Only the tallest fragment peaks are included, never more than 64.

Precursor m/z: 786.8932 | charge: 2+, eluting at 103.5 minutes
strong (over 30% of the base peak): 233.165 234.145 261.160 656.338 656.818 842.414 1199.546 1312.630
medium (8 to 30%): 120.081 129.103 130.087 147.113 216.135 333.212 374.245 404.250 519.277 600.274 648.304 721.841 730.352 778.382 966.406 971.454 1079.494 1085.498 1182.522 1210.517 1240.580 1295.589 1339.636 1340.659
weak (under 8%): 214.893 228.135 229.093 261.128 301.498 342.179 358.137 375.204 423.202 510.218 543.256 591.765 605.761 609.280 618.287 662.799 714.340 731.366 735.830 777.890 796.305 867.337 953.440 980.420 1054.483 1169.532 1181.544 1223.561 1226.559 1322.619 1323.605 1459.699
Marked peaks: 147.113 y1 +K, 234.145 y2 +S, 333.212 y3 +V, 404.250 y4 +A, 519.277 y5 +D, 656.338 y6 +H, 842.414 y7 +W, 971.454 y8 +E, 1085.498 y9 +N, 543.256 y9²⁺, 1199.546 y10 +N, 600.274 y10²⁺, 1312.630 y11 +I, 656.818 y11²⁺, 1459.699 y12 +F, 730.352 y12²⁺, 261.160 b2 +IF, 374.245 b3 +I, 731.366 b6 +NNE, 1169.532 b9 +WHD, 1240.580 b10 +A, 1339.636 b11 +V, 129.103 y1-H2O, 130.087 y1-NH3, 216.135 y2-H2O, 953.440 y8-H2O, 1181.544 y10-H2O, 1182.522 y10-NH3, 591.765 y10-NH3²⁺, 1295.589 y11-NH3, 648.304 y11-NH3²⁺, 721.841 y12-NH3²⁺, 714.340 b6-NH3, 1223.561 b10-NH3, 1322.619 b11-NH3, 233.165 a2, 777.890 precursor-H2O²⁺, 778.382 precursor-NH3²⁺, 228.135 internal IN, 229.093 internal NN, 342.179 internal INN, 358.137 internal NNE, 375.204 internal FIN, 423.202 internal HDAV, 120.081 imm F
Proposed peptide: IFINNEWHDAVSK
Posterior probability: 98%
Elemental formula: C72H105N19O21
Bond coverage: 12 of 12
Neutral mass: 1571.772 Da
Order taken from the database: none

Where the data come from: Sample details: organism: Gallus gallus; fraction: high-pH fraction 7. The digest was prepared with trypsin. Which instrument and fragmentation? Q Exactive and HCD.